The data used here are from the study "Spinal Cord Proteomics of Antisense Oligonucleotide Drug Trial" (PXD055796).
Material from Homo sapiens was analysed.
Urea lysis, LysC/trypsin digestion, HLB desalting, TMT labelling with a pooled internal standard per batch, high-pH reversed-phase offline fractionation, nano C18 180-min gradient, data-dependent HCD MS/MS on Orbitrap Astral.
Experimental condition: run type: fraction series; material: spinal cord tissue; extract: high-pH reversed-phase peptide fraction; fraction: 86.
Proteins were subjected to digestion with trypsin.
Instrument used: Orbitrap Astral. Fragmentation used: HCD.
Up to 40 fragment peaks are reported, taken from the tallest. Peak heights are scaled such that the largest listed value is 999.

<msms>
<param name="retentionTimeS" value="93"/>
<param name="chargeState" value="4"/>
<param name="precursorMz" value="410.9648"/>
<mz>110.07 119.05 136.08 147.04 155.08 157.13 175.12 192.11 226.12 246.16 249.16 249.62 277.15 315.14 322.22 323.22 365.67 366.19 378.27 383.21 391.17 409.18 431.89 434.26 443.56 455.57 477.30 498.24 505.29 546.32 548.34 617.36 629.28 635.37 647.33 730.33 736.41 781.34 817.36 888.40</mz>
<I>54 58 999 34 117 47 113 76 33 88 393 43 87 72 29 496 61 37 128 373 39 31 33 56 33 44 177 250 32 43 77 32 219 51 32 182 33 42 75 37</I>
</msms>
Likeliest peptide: [TMTpro]-YLATASTMDHAR (near certain, 99%)
Mods: a TMTpro tag on the N-terminus; Molecular formula: C64[13C]7H114N18[15N]2O22S; Calculated monoisotopic mass: 1639.8313 Da; Mass error: -0.7 ppm; Intensity explained: 56%; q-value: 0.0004; Protein: Myelin basic protein (MBP, P02686); Neutral mass: 1639.830 Da; Residues the ladder does not order: Y1-T4
Labelled peaks:
175.12	y1
246.16	y2
383.21	y3
192.11	y3++
498.24	y4
249.62	y4++
629.28	y5
315.14	y5++
730.33	y6
365.67	y6++
817.36	y7
409.18	y7++
888.40	y8
366.19	y3-NH3
110.07	imm H
136.08	imm Y